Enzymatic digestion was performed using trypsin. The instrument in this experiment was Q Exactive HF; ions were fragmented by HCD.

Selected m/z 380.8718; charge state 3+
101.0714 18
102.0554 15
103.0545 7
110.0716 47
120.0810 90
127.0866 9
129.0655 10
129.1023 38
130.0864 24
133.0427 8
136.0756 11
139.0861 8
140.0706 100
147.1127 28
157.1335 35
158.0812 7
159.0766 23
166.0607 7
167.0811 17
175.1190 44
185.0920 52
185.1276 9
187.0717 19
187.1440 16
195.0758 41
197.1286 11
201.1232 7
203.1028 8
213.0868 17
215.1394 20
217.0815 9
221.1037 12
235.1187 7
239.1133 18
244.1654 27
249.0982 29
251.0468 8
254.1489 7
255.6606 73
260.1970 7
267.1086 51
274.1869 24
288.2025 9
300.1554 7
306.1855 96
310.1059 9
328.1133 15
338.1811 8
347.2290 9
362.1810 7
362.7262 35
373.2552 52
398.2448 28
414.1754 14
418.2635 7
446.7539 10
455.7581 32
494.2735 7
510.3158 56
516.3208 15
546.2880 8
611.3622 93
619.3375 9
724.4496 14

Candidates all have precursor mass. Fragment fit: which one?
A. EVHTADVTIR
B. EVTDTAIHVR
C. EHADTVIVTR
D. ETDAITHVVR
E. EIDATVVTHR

Best fit: D
b and y ions matched to peaks: 2 for A, 2 for B, 2 for C, 11 for D and 3 for E.

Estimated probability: 99%
Fragment annotation: y1 175.1190, y2 274.1869, y3 373.2552, y4 510.3158, y4 2+ 255.6606, y5 611.3622, y5 2+ 306.1855, y6 724.4496, y6 2+ 362.7262, y7 2+ 398.2448, y8 2+ 455.7581, y8-H2O 2+ 446.7539, b2-H2O 213.0868, b3-H2O 328.1133, a1 102.0554, a2 203.1028, internal AI-CO 157.1335, internal DA-CO 159.0766, internal AI 185.1276, internal DA 187.0717, internal IT-CO 187.1440, internal IT-H2O 197.1286, internal IT 215.1394, internal TD 217.0815, internal TH-H2O 221.1037, internal TH 239.1133, internal DAI 300.1554, internal THV 338.1811, imm H 110.0716